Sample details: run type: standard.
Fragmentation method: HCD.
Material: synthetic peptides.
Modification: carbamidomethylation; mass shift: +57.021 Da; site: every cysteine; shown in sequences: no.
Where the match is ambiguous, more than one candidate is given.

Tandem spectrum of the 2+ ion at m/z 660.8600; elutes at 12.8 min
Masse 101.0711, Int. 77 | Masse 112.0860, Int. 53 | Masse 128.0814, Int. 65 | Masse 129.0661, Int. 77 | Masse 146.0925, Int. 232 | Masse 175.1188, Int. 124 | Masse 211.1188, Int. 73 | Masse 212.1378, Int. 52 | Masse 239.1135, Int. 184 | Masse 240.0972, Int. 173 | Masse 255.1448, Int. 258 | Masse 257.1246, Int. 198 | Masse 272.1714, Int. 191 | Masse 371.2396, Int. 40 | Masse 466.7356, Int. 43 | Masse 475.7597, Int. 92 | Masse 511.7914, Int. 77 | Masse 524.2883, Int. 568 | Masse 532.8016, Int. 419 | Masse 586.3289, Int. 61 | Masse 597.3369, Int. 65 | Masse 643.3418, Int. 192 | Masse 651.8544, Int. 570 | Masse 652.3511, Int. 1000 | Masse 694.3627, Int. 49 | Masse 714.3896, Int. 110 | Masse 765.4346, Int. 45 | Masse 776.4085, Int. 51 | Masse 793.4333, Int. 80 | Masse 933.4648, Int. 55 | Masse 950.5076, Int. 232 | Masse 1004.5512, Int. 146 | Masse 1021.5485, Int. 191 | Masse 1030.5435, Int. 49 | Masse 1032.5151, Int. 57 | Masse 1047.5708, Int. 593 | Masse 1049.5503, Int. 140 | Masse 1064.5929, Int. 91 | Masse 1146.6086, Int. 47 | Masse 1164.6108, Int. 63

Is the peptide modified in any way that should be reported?
No, none to report.

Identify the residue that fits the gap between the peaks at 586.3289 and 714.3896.
Subtraction gives 128.0607, which matches the residue mass of glutamine (Q) (128.0586).

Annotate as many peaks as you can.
{"a1": 101.07, "immonium R-NH3": 112.09, "y1": 175.12, "b2-H2O": 239.11, "b2-NH3": 240.10, "y2-NH3": 255.14, "b2": 257.12, "y2": 272.17, "y3": 371.24, "b8-H2O(2+)": 466.74, "y8-NH3(2+)": 475.76, "y9-NH3(2+)": 524.29, "y9(2+)": 532.80, "y5": 586.33, "precursor-H2O(2+)": 651.85, "precursor-NH3(2+)": 652.35, "internal-PPRQSQ": 694.36, "y6": 714.39, "y8-NH3": 950.51, "a9": 1021.55, "b9-NH3": 1032.52, "y9-NH3": 1047.57, "b9": 1049.55, "y9": 1064.59, "b10": 1146.61}

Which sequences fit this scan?
QQPPRQSQVPR (0.99)

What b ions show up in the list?
b2, b9 and b10.

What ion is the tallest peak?
Identity of m/z 652.3511: precursor-NH3(2+) - the whole peptide after loss of ammonia.

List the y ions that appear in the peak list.
y1, y2, y3, y5, y6 and y9.

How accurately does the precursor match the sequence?
Error in ppm: -0.3 (calculated m/z 660.8602).